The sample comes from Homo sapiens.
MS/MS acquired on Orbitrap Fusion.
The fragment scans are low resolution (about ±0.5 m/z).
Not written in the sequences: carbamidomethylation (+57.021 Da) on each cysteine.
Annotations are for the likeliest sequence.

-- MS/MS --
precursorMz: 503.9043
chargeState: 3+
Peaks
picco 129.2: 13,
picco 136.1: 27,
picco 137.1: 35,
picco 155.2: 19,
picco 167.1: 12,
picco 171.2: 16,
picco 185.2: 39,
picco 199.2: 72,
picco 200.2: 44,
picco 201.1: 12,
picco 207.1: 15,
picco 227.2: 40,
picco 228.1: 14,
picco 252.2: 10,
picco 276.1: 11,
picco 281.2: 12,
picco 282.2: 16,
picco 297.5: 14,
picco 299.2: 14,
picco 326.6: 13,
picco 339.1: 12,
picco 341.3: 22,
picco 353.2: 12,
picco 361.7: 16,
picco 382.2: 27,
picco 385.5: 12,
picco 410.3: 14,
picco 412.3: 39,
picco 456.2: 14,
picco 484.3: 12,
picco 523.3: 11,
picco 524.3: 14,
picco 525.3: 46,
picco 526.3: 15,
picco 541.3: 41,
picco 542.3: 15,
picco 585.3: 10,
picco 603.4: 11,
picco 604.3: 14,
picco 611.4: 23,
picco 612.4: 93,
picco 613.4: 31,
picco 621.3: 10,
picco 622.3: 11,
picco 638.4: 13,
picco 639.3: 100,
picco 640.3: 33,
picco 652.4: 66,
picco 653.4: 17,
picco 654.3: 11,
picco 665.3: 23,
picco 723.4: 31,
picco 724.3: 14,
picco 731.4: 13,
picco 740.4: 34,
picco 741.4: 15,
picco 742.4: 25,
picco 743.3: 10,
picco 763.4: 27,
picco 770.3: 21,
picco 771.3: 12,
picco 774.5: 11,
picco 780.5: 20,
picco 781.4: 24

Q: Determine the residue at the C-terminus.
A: That is arginine (R).

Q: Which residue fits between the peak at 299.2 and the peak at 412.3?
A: The difference is 113.1, which corresponds to leucine or isoleucine (L/I), residue mass 113.1.

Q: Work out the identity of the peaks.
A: y1 = 185.2; y2-H2O = 281.2; b2 = 282.2; y2 = 299.2; a3 = 382.2; b3 = 410.3; y3 = 412.3; y4-H2O = 523.3; y4-NH3 = 524.3; b4 = 525.3; b4 M+1 = 526.3; y4 = 541.3; y4 M+1 = 542.3; y5 = 612.4; y5 M+1 = 613.4; b5-H2O = 621.3; b5-NH3 = 622.3; b5 = 639.3; b5 M+1 = 640.3; y6 = 740.4; y6 M+1 = 741.4; b6 = 770.3; b6 M+1 = 771.3

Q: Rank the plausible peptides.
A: R(+10.01)DQDNMQAELNR(+10.01) [very high]

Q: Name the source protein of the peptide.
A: Kinesin-1 heavy chain (KIF5B, P33176), residues 465 to 476.

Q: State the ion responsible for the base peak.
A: That's b5 at m/z 639.3, in other words the first 5 residues (RDQDN), charge 1+.

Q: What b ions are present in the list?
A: b2, b3, b4, b5 and b6.

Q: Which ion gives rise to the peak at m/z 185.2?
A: The ion y1 gives the peak at m/z 185.2; it corresponds to the last residue (R), charge 1+.